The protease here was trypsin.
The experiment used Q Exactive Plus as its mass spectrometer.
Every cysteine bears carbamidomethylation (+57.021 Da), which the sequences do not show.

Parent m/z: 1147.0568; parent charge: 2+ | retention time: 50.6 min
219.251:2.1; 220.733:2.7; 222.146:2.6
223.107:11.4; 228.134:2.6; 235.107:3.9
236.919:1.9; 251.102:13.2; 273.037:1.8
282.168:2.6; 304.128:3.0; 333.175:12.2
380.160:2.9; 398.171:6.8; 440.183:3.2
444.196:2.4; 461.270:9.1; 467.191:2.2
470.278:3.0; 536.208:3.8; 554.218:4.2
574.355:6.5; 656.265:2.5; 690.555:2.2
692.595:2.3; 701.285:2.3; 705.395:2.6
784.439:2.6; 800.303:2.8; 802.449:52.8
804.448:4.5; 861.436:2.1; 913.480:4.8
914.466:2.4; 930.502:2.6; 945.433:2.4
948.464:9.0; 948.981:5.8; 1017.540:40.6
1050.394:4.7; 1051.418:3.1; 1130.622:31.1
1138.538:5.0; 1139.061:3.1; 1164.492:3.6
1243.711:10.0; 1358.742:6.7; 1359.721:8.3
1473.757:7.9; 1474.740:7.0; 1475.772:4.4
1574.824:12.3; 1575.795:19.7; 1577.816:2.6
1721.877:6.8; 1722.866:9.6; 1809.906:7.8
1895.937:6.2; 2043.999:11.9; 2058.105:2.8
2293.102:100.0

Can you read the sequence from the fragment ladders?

The precursor, m/z 1147.0568 with charge state 2+, has neutral mass 2292.099 Da.

The y ladder begins at 19.018 (water plus a proton) and is read from the C-terminus:
y(n) 333.175: +314.157 = tentatively K + W, or Q + W, order unknown
y(n) 461.270: +128.095 = K
y(n) 574.355: +113.085 = L/I
y(n) 705.395: +131.040 = M
y(n) 802.449: +97.054 = P
y(n) 930.502: +128.053 = Q
y(n) 1017.540: +87.038 = S
y(n) 1130.622: +113.082 = L/I
y(n) 1243.711: +113.089 = L/I
y(n) 1358.742: +115.031 = D
y(n) 1473.757: +115.015 = D
y(n) 1721.877: +248.120 = tentatively F + T, order unknown
y(n) 1895.937: +174.060 = perhaps S + S
Interval from the last y ion to the full peptide (MH+): 397.17 = a gap (residues unknown)

Reading from the N-terminal end, the b series starts at a proton (1.007):
b2 251.102: +250.095 = tentatively S + Y, order unknown
b3 398.171: +147.069 = F
b(n) 1050.394: +652.223 = a gap (residues unknown)

From these steps alone: {250.095}F{174.060}{248.120}DDLLSQPMLK{314.157}. Any L could be I.

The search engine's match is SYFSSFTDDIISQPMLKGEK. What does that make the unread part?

- SY: calculated 250.095, observed 250.095
- SS: calculated 174.064, observed 174.060
- FT: calculated 248.116, observed 248.120
- GEK: calculated 314.159, observed 314.157
Whole peptide: calculated 2292.098 Da, measured 2292.099.

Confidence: 99%
Peak annotations:
223.107 a(2)
235.107 internal FS
251.102 b(2)
333.175 y(3)
380.160 b(3)-H2O
398.171 b(3)
461.270 y(4)
467.191 b(4)-H2O
470.278 internal PMLK
554.218 b(5)-H2O
574.355 y(5)
701.285 b(6)-H2O
705.395 y(6)
784.439 y(7)-H2O
802.449 y(7)
861.436 y(15) 2+
913.480 y(8)-NH3
930.502 y(8)
948.464 y(17) 2+
1017.540 y(9)
1050.394 b(9)
1130.622 y(10)
1138.538 precursor-NH3 2+
1243.711 y(11)
1358.742 y(12)
1473.757 y(13)
1721.877 y(15)
1722.866 y(15) 13C
1895.937 y(17)
2293.102 precursor